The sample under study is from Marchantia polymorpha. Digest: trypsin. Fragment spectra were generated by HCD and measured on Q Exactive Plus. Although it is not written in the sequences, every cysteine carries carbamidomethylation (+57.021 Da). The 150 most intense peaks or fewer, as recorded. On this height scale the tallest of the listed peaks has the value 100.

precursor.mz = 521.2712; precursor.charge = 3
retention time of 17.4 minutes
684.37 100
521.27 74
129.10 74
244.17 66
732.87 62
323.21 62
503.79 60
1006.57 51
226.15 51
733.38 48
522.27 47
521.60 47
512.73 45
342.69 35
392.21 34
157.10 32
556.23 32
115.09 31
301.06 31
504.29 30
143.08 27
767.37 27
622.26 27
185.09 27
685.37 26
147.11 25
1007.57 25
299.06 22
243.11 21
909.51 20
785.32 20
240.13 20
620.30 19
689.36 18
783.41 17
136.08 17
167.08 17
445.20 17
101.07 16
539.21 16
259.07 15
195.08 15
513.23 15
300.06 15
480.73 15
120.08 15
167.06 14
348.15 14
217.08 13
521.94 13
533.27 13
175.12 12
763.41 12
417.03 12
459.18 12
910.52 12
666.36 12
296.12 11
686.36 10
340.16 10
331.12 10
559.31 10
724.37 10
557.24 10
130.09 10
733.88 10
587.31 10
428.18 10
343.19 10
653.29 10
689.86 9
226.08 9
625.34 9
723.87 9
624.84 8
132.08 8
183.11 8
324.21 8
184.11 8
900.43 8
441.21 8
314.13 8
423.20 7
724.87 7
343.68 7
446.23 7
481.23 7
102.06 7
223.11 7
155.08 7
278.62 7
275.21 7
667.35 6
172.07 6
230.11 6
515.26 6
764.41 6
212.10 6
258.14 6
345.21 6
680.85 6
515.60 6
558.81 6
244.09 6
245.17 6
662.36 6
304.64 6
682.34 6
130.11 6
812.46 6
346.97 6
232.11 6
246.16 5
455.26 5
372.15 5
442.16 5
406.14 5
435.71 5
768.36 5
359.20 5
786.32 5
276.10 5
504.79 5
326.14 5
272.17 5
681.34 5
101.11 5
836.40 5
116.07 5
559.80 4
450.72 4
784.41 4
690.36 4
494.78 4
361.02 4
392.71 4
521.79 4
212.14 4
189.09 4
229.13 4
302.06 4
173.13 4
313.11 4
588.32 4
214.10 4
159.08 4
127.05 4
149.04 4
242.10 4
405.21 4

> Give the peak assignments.
101.07 (imm. Q); 101.11 (imm. K); 102.06 (imm. E); 129.10 (y_1-H2O); 130.09 (y_1-NH3); 130.11 (y_1-H2O 13C); 147.11 (y_1); 155.08 (internal PG); 157.10 (a_2); 167.08 (b_2-H2O); 185.09 (b_2); 189.09 (internal SE-CO); 212.10 (internal PGG); 217.08 (internal SE); 226.08 (internal EN-H2O); 226.15 (y_2-H2O); 230.11 (internal QT); 243.11 (internal NQ); 244.09 (internal EN); 244.17 (y_2); 245.17 (y_2 13C); 296.12 (b_3-H2O); 313.11 (internal SEN-H2O); 314.13 (b_3); 323.21 (internal PPK); 324.21 (internal PPK 13C); 331.12 (internal SEN); 340.16 (internal NQP); 342.69 (y_7++); 343.19 (y_7++ 13C); 345.21 (y_3); 372.15 (internal ENQ); 428.18 (b_4); 455.26 (y_9++); 459.18 (internal SENQ); 494.78 (y_10-H2O++); 503.79 (y_10++); 504.29 (y_10++ 13C); 515.26 (prec-H2O+++); 515.60 (prec-H2O+++ 13C); 521.27 (prec+++); 521.60 (prec+++ 13C); 521.94 (prec+++ 13C2); 539.21 (b_5-NH3); 556.23 (b_5); 557.24 (b_5 13C); 558.81 (y_11-H2O++); 559.31 (y_11-NH3++); 587.31 (y_6); 588.32 (y_6 13C); 624.84 (y_12++); 625.34 (y_12++ 13C); 653.29 (b_6); 666.36 (y_7-H2O); 680.85 (y_13-NH3++); 684.37 (y_7); 685.37 (y_7 13C); 689.36 (y_13++); 689.86 (y_13++ 13C); 690.36 (y_13++ 13C2); 723.87 (y_14-H2O++); 724.37 (y_14-NH3++); 724.87 (y_14-NH3++ 13C); 732.87 (y_14++); 733.38 (y_14++ 13C); 733.88 (y_14++ 13C2); 812.46 (y_8); 909.51 (y_9); 910.52 (y_9 13C); 1006.57 (y_10); 1007.57 (y_10 13C)

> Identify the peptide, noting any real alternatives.
PSENQPPKPGGQTPK, 99%

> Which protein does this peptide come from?
Protein kinase domain-containing protein (Mp_7g17560, A0AAF6C0T5), residues 39 to 53.